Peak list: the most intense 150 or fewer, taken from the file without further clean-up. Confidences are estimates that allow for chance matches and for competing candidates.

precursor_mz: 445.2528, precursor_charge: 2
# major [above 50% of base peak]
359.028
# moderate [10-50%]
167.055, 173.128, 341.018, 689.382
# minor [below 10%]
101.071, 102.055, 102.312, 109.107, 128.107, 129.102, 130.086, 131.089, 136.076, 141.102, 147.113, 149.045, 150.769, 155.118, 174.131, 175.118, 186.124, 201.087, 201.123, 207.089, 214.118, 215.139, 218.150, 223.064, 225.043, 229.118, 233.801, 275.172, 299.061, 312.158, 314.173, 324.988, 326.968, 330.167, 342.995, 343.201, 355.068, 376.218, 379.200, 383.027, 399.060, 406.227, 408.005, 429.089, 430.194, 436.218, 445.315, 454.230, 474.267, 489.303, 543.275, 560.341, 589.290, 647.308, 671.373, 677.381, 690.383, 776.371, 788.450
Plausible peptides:
* TVEALTGAK: 0.99
Mods: none
Molecular formula: C38H68N10O14
Theoretical neutral mass: 888.4916 Da
Precursor error: -0.7 ppm
Explained intensity: 39%
Neutral mass: 888.491 Da
Order not fixed by the main ion series: none
Explained peaks: imm. E (102.055) | y1-H2O (129.102) | y1-NH3 (130.086) | y1 (147.113) | a2 (173.128) | a2 13C (174.131) | b2 (201.123) | y2 (218.150) | y3 (275.172) | b3-H2O (312.158) | int. EAL (314.173) | b3 (330.167) | y4 (376.218) | y5 (489.303) | y6 (560.341) | y7-H2O (671.373) | y7 (689.382) | y7 13C (690.383) | y8 (788.450)

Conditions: Sample from Saccharomyces cerevisiae. The study asks how assembly of respiratory complex IV and ATP synthase (complex V) is coordinated in yeast mitochondria, identifying the protein Mra1 as a brake on complex IV assembly. Mitochondria from wild-type and knockout yeast were analysed by complexome profiling (blue-native gel slices) and by differential label-free proteomics of triplicate mitochondrial preparations. Recorded for this sample: material: mitochondria. The protease used was trypsin. The mass spectrometer was Orbitrap Exploris 480.